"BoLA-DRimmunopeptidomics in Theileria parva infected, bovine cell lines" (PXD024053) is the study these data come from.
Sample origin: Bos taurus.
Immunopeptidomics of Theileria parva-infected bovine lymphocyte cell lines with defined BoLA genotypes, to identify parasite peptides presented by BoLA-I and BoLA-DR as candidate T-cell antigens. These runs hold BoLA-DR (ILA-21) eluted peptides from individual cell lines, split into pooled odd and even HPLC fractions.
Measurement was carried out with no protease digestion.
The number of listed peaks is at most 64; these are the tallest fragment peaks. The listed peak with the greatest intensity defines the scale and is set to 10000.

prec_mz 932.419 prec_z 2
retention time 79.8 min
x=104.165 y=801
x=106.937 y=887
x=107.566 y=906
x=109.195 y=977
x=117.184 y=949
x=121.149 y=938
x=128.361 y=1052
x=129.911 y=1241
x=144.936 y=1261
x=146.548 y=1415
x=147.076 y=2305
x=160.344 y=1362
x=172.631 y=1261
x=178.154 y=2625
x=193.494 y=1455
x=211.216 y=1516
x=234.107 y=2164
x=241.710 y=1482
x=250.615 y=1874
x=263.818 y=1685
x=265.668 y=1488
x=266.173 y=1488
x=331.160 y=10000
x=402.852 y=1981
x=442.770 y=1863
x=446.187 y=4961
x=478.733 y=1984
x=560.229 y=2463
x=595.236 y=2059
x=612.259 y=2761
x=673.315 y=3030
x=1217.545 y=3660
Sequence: GNDETIGFEDILNDPSQ, 0.90
Modified residues: none | Theoretical neutral mass: 1862.8170 Da | Order not shown by the fragments: G1-I11
Explained peaks:
147.076: y1 +Q
234.107: y2 +S
331.160: y3 +P
446.187: y4 +D
560.229: y5 +N
673.315: y6 +L
612.259: b6-18